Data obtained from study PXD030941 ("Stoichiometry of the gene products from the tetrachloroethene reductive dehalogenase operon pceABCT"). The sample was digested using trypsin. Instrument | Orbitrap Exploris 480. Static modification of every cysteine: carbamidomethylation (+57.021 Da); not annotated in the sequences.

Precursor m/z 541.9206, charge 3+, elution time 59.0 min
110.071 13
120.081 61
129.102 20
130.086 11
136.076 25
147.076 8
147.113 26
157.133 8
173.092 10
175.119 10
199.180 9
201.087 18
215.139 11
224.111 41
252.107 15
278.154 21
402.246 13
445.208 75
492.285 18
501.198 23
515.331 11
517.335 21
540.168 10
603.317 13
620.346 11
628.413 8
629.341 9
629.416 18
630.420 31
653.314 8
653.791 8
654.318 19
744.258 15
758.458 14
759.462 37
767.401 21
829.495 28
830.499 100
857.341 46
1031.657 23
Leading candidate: LGFHDDGDFQTIMK (prob. 0.90)
Chemical formula: C72H106N18O23S
Calculated monoisotopic mass: 1622.7399 Da
Explained intensity: 28%
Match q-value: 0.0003
Observed mass: 1622.740 Da
Labelled peaks: 110.071 = imm(H), 120.081 = imm(F), 129.102 = y1-H2O, 130.086 = y1-NH3, 147.113 = y1, 278.154 = y2, 492.285 = y4, 603.317 = y5-NH3, 620.346 = y5, 653.791 = y11^2+, 857.341 = b8